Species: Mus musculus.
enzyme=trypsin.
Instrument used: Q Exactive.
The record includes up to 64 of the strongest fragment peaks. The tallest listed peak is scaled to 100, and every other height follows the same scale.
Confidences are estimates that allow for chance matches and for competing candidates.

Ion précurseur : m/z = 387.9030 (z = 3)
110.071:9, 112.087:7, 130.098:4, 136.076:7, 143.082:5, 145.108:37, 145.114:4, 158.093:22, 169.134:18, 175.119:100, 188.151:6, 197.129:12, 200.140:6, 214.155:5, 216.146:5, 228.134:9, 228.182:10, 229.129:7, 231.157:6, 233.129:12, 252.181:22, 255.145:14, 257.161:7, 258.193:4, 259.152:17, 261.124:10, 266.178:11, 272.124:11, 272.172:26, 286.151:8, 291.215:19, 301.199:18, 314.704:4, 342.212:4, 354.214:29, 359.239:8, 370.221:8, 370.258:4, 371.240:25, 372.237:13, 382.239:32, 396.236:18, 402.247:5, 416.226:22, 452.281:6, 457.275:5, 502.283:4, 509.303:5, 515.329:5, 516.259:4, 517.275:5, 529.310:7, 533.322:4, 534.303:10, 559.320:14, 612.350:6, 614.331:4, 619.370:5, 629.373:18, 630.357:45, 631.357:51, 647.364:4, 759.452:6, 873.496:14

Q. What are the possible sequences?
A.
1. [iTRAQ4plex]-NK[iTRAQ4plex]PYPVR, almost certain

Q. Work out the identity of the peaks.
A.
175.119 → y(1)+
631.357 → y(5)+
145.108 → whole tag
354.214 → y(3)-NH3+
371.240 → y(3)+
158.093 → y(1)-NH3+
396.236 → b(4)++
259.152 → b(1)+
266.178 → b(2)++
534.303 → y(4)+
136.076 → imm. Y
112.087 → imm. R-NH3
257.161 → y(2)-NH3+
231.157 → a(1)+
452.281 → y(6)++
517.275 → y(4)-NH3+
314.704 → b(3)++
533.322 → internal K[iTRAQ4plex]PY
614.331 → y(5)-NH3+